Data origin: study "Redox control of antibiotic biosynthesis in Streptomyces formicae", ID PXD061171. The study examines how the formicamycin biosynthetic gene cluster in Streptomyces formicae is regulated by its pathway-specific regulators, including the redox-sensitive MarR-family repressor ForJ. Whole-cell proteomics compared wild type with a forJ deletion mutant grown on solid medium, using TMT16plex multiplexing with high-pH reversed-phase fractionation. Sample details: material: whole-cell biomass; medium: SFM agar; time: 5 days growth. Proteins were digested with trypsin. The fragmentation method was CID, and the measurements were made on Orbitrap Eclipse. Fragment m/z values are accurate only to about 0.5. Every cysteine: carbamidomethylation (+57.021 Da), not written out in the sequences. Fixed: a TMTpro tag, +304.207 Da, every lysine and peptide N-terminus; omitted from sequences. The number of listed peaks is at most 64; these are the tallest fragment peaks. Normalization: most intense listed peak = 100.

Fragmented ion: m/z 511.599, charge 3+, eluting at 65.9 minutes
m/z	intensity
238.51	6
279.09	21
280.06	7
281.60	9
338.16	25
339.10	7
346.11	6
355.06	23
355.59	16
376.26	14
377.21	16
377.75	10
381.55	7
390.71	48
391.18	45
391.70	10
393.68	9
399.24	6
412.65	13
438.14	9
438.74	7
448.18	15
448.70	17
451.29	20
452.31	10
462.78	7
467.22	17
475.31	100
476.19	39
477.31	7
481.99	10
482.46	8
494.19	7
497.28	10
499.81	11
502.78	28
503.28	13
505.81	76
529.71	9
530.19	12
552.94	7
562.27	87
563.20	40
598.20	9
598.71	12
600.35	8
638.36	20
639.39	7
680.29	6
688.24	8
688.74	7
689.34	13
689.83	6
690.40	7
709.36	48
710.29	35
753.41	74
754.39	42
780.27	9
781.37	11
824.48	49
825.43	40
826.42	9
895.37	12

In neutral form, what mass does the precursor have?
1531.775 Da [(m/z − 1.00728) × 3].

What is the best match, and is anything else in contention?
AVYDAFSHYR
Confidence: 0.99

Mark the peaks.
y4^2 at 281.60, y2 at 338.16, y5^2 at 355.06, b1 at 376.26, y6^2 at 390.71, b5^2 at 412.65, y7^2 at 448.70, b2 or y3 at 475.31, precursor-18^3 at 505.81, y8^2 or b7^2 at 529.71, y4 at 562.27, y4 isotope at 563.20, b8^2 at 598.20, b3 at 638.36, b3 isotope at 639.39, b9^2 at 680.29, y5 at 709.36, b4 at 753.41, b4 isotope at 754.39, y6 at 780.27, b5 at 824.48, y7 at 895.37

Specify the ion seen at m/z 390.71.
What appears at m/z 390.71 is y6^2, namely the last 6 residues (AFSHYR), charge 2+.